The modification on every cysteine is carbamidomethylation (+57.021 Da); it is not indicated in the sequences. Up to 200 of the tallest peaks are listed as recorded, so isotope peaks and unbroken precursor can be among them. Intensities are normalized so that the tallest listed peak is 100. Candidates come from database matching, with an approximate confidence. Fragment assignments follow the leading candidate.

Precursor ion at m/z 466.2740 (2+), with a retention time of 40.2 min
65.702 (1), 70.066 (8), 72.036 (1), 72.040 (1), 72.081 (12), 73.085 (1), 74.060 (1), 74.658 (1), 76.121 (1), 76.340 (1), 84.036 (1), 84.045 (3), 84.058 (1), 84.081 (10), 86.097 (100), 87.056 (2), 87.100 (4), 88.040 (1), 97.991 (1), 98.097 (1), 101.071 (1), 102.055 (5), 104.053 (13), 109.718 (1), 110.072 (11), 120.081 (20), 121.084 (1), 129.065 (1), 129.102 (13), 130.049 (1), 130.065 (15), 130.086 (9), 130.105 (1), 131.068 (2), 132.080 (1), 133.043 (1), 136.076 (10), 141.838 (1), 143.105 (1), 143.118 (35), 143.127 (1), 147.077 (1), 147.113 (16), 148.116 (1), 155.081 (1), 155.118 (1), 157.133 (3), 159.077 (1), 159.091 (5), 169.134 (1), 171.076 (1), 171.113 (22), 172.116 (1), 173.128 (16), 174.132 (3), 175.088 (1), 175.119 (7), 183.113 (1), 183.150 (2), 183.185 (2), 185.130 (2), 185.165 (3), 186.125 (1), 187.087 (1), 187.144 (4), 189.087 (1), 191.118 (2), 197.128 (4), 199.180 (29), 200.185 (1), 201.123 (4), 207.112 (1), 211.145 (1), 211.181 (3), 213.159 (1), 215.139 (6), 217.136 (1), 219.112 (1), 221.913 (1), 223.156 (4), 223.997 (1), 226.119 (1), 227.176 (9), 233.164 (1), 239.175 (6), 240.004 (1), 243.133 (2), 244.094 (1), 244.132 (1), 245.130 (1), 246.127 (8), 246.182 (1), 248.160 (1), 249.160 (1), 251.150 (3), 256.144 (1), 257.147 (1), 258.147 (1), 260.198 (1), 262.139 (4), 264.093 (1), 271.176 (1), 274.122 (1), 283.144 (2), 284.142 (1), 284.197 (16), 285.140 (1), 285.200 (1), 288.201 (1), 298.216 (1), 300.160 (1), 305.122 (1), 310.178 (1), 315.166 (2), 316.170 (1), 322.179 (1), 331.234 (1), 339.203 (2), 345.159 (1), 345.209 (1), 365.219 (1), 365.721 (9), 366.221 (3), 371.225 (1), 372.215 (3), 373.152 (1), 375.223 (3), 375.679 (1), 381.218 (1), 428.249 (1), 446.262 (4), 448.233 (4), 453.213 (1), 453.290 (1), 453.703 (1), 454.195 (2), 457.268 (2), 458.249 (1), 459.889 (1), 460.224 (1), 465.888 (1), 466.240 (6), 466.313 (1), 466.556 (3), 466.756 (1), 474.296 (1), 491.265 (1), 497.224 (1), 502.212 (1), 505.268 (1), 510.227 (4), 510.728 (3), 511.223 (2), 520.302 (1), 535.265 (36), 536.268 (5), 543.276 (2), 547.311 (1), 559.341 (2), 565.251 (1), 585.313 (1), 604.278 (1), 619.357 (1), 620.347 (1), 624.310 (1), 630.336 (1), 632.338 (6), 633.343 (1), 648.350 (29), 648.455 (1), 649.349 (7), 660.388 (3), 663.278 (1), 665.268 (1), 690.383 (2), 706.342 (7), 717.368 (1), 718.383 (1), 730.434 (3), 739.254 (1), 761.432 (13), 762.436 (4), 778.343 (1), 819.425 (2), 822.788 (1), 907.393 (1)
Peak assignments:
175.12 → y1 +R
288.20 → y2 +I
448.23 → y3 +C
535.27 → y4 +S
648.35 → y5 +L
761.43 → y6 +L
381.22 → y6^2
171.11 → b2 +GL
284.20 → b3 +L
271.18 → y2-NH3
630.34 → y5-H2O
372.22 → y6-H2O^2
143.12 → a2
457.27 → precursor-H2O^2
173.13 → int(LS-CO)
183.11 → int(LS-H2O)
199.18 → int(LL-CO)
201.12 → int(LS)
227.18 → int(LL)
246.13 → int(CI-CO)
274.12 → int(CI)
86.10 → imm L/I
133.04 → imm C(cam)
87.10 → imm L/I+i
172.12 → b2+i
174.13 → int(LS-CO)+i
200.19 → int(LL-CO)+i
285.20 → b3+i
536.27 → y4+i
649.35 → y5+i
762.44 → y6+i
Proposed sequence: GLLLSCIR
Confidence: firm
Modifications: only the fixed ones
Theoretical neutral mass: 930.5321 Da
Matched intensity: 51%
Observed mass: 930.533 Da
Order taken from the database: G1-L2

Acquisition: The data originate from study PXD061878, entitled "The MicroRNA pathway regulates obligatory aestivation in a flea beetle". The sample originates from Psylliodes chrysocephalus. Recorded for this sample: material: whole body, adult females (pool of 4). Proteins were proteolysed with trypsin. The measurements used Q Exactive as the mass spectrometer and HCD for fragmentation.